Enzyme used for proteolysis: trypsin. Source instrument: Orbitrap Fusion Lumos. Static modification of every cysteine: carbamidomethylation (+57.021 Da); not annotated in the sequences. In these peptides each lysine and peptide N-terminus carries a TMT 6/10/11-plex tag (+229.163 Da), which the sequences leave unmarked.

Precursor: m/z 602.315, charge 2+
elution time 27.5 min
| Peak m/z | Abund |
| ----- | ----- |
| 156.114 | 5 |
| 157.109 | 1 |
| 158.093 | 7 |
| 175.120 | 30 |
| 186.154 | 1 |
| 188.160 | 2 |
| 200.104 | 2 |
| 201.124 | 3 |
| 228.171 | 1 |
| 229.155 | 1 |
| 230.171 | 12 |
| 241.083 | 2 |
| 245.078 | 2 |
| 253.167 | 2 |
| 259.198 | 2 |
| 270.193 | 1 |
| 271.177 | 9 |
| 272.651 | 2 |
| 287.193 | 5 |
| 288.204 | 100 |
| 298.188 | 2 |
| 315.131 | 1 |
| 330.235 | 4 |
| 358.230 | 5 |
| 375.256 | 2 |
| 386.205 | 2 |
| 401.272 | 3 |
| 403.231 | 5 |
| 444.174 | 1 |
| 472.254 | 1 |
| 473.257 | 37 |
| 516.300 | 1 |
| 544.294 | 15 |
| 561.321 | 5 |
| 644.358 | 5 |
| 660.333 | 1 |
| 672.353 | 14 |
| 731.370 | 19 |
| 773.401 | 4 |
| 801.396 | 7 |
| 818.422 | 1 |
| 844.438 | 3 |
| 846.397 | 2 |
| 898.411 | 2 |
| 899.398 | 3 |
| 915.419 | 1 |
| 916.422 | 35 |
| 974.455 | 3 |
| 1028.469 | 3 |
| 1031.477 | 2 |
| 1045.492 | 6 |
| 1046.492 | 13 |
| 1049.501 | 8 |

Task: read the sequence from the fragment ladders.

At charge 2+, a precursor m/z of 602.315 gives a neutral mass of 1202.615 Da.

y series, C-terminal residue first, counted from water plus a proton (19.018):
y1 175.120: +156.102 = R
y2 288.204: +113.084 = L/I
y3 403.231: +115.027 = D
y5 660.333: +257.102 = maybe A + W, or C(+57.02) + P, or E + Q; order not shown
y6 731.370: +71.037 = A
y7 846.397: +115.027 = D
MH+ minus the last y ion: 357.23 = maybe Q, or A + G, after taking off the terminal +229.16; order not shown

b series from the N-terminal end, starting value H+ (1.007):
b1 287.193: +286.186 = G with the terminal +229.16
b2 358.230: +71.037 = A
b3 473.257: +115.027 = D
b4 544.294: +71.037 = A
b5 672.353: +128.059 = Q
b6 801.396: +129.043 = E
b7 916.422: +115.026 = D
From the last b ion to the whole peptide (MH+, less water): 269.19 = maybe L/I + R; order not shown

The peptide GADAQEDLR is the match, with a theoretical mass of 1202.609 Da. The steps do not tell L from I, so the letters chosen there are not shown by the ladders.

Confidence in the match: confident
Annotation: 175.120 y1, 288.204 y2, 403.231 y3, 660.333 y5, 731.370 y6, 846.397 y7, 287.193 b1, 358.230 b2, 473.257 b3, 544.294 b4, 672.353 b5, 801.396 b6, 916.422 b7, 157.109 y1-H2O, 158.093 y1-NH3, 270.193 y2-H2O, 271.177 y2-NH3, 386.205 y3-NH3, 898.411 b7-H2O, 899.398 b7-NH3, 259.198 a1, 330.235 a2, 516.300 a4, 644.358 a5, 773.401 a6, 200.104 int. AQ, 245.078 int. ED, 315.131 int. DAQ, 444.174 int. DAQE, 230.171 cleaved tag